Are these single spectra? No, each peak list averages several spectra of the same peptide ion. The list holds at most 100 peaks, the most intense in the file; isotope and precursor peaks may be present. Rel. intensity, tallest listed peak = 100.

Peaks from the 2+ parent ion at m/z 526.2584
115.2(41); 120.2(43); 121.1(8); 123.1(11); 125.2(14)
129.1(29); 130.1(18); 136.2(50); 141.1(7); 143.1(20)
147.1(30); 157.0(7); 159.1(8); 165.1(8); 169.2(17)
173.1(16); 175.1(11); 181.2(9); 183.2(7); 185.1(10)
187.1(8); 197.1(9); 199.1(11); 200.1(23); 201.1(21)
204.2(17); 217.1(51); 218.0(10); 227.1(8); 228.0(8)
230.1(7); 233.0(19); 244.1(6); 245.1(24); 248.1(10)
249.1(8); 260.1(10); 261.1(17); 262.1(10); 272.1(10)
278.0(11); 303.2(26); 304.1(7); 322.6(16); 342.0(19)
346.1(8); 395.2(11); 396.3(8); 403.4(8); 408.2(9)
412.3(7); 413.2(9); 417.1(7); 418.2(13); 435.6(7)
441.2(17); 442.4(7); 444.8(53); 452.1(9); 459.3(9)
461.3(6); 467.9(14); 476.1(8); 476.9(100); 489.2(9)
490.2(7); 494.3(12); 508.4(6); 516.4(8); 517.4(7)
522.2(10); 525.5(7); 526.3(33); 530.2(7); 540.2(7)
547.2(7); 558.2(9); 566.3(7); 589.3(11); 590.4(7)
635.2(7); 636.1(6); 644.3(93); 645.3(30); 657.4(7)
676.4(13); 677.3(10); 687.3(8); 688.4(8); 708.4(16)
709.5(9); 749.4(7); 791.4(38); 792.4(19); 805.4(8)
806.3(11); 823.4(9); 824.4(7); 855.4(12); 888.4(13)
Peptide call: YPFPEDVGK (confidence 0.99)
PTMs: none | Calculated monoisotopic mass: 1050.5022 Da | Share of listed intensity explained: 33% | Backbone bonds with an ion: 8 of 8 | Residues whose order the peaks leave open: none
Ions assigned: 120.2: immonium F, 129.1: y1-H2O, 147.1: y1, 187.1: y2-NH3, 204.2: y2, 233.0: a2, 261.1: b2, 303.2: y3, 322.6: y6^2, 408.2: b3, 418.2: y4, 444.8: y8^2, 530.2: y5-NH3, 547.2: y5, 644.3: y6, 645.3: y6 iso1, 749.4: b6, 791.4: y7, 792.4: y7 iso1, 888.4: y8

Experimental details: The sample was prepared from Zea mays. These are HCD spectra. The fragment scans are low resolution (about ±0.5 m/z).